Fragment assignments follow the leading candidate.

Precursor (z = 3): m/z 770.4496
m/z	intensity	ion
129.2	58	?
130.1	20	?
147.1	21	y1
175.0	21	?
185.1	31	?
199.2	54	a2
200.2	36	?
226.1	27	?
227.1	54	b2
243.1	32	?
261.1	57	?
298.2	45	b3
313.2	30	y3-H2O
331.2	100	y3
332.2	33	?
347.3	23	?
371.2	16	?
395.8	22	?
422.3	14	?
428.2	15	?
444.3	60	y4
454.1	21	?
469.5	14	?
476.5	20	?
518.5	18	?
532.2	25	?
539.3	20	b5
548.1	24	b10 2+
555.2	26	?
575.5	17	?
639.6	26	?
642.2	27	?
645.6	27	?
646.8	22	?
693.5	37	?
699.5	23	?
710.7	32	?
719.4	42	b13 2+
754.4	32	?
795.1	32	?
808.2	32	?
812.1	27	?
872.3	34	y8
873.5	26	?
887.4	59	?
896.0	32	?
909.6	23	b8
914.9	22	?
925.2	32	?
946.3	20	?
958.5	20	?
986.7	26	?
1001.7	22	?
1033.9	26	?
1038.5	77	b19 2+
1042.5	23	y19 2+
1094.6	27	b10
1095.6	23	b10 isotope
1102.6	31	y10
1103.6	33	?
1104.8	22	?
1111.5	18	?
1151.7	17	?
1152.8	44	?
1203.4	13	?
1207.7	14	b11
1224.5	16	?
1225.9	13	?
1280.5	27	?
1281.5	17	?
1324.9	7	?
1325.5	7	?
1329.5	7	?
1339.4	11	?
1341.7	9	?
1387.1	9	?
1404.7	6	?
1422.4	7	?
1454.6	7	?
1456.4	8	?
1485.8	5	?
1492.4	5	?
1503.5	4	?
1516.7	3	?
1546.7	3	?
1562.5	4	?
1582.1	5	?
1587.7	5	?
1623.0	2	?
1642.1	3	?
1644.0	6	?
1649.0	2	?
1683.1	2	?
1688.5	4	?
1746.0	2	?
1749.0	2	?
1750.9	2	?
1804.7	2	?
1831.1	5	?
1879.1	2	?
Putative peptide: ILAIQKELANITELEVSIPSK (confidence 0.99)
PTMs: none
Calculated mass: 2308.3254 Da
Backbone bonds with an ion: 11 of 20
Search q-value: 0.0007
Precursor neutral mass: 2308.327 Da
Residues whose order the peaks leave open: I4-Q5, K6-L8, A9-N10, T12-E13, L14-S17

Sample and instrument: The biological source of the sample is Xenopus laevis. Recorded for this sample: material: egg extract; extract: biotinylated H3.3 N-terminal tail peptide pull-down, streptavidin beads. Enzyme used for proteolysis: trypsin. Run on Orbitrap Fusion, fragmented with HCD. The fragment scans are low resolution (about ±0.5 m/z).